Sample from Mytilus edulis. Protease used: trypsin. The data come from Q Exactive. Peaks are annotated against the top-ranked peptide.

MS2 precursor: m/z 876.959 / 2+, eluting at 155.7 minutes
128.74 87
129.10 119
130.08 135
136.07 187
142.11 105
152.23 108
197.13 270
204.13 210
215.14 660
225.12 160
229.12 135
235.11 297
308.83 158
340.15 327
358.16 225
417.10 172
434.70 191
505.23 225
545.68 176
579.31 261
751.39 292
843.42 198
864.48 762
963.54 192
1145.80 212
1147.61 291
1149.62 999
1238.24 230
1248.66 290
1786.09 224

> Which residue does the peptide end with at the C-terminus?
Lysine (K).

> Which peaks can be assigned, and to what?
204.13 y2, 579.31 y5, 751.39 y7, 864.48 y8, 963.54 y9, 1149.62 y11, 1248.66 y12, 358.16 b3, 505.23 b4, 129.10 y1-H2O, 130.08 y1-NH3, 225.12 b2-H2O, 340.15 b3-H2O, 215.14 a2, 229.12 LD internal

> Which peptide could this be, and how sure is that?
ELDFVGEVITAFDLGK [almost certain]

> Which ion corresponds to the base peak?
That's y11 at m/z 1149.62, in other words the last 11 residues (GEVITAFDLGK), charge 1+.

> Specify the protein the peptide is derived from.
COL6A (MEDL_55985, A0A8S3UND7), residues 174 to 189.